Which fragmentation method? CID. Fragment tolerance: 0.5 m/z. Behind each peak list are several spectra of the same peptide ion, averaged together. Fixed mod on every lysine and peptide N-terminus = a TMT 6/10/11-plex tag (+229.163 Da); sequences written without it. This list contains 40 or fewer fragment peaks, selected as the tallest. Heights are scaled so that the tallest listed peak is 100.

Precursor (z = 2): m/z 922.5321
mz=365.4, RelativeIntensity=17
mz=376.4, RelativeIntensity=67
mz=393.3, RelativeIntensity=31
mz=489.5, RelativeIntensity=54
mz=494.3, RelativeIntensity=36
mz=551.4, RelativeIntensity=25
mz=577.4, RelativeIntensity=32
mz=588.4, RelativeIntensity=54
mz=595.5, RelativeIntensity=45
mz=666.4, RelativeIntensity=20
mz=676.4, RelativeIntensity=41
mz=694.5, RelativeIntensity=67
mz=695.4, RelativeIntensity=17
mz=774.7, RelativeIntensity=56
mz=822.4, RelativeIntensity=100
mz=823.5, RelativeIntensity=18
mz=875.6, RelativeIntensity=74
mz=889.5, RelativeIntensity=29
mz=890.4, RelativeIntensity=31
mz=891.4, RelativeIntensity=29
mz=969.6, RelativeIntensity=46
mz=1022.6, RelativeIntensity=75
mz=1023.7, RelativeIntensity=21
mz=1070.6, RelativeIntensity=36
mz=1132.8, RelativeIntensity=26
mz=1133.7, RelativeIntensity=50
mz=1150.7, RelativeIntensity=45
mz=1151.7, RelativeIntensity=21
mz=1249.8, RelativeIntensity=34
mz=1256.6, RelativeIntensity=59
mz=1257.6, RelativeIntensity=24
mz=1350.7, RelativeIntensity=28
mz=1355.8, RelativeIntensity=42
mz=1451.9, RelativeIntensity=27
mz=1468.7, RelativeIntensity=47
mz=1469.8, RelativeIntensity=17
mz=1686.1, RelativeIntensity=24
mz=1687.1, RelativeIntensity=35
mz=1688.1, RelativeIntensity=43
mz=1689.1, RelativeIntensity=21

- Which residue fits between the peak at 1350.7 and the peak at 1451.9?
  The spacing of 101.2 matches threonine (T), whose residue mass is 101.0.

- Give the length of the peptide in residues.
  Residue count: 12.

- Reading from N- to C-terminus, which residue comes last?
  Lysine, i.e. K.

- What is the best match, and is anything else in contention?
  - YTTVQFTGEVLK | 99%

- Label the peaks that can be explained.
  a(1) (365.4); y(1) (376.4); b(1) (393.3); y(2) (489.5); b(2) (494.3); b(3)-H2O (577.4); y(3) (588.4); b(3) (595.5); a(4) (666.4); b(4)-H2O or y(10)++ (676.4); b(4) (694.5); b(4) 13C (695.4); y(5) (774.7); b(5) (822.4); b(5) 13C (823.5); y(6) (875.6); b(6) (969.6); y(7) (1022.6); y(7) 13C (1023.7); b(7) (1070.6); y(8)-NH3 (1133.7); y(8) (1150.7); y(8) 13C (1151.7); y(9) (1249.8); b(9) (1256.6); b(9) 13C (1257.6); y(10) (1350.7); b(10) (1355.8); y(11) (1451.9); b(11) (1468.7); b(11) 13C (1469.8)

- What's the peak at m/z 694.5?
  The m/z 694.5 peak is b(4), meaning the first 4 residues (YTTV), charge 1+.

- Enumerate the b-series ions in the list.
  b1, b2, b3, b4, b5, b6, b7, b9, b10 and b11.

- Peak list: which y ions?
  y1, y2, y3, y5, y6, y7, y8, y9, y10 and y11.